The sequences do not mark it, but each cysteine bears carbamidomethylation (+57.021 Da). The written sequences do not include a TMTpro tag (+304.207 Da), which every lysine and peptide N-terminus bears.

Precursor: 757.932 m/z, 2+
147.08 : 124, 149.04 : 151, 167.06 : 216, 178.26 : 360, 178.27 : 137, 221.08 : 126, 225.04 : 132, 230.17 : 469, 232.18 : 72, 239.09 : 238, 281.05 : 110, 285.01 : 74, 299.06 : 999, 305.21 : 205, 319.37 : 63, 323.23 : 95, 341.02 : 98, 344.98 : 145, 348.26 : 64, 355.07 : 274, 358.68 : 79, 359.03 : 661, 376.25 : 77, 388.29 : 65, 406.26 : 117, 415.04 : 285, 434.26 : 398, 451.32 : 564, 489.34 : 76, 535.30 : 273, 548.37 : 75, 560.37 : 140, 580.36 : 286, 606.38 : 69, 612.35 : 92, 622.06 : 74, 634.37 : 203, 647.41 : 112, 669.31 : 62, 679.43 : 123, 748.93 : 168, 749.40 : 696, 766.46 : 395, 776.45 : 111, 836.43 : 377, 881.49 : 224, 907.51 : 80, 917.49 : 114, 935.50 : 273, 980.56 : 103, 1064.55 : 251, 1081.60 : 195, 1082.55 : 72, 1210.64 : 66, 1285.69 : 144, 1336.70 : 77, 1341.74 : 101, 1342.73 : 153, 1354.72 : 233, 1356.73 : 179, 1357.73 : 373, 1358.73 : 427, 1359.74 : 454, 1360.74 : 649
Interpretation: ETVDSVEK
Confidence: confident, 99%
PTMs: only the fixed ones
Formula: C53[13C]14H113N11[15N]4O23
Monoisotopic mass: 1513.8485 Da
Intensity explained: 37%
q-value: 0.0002
From protein: Laminin subunit beta-1 (Lamb1, P02469)
Position in protein: 1218-1225
Neutral mass: 1513.849 Da
Order not fixed by the main ion series: none
Matched peaks: tag ion 305.21; a1 406.26; b1 434.26; y1 451.32; b2 535.30; y2 580.36; a3 606.38; b3 634.37; y3 679.43; precursor-18^2 748.93; b4 749.40; y4 766.46; b5 836.43; y5 881.49; a6 907.51; b6-18 917.49; b6 935.50; y6 980.56; b7 1064.55; y7 1081.60

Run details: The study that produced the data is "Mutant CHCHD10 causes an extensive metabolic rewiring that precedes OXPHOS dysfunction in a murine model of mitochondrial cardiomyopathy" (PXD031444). The sample was prepared from Mus musculus. The sample: material: heart. The proteins were cleaved with trypsin. The instrument was Orbitrap Fusion Lumos, and the fragmentation method was HCD.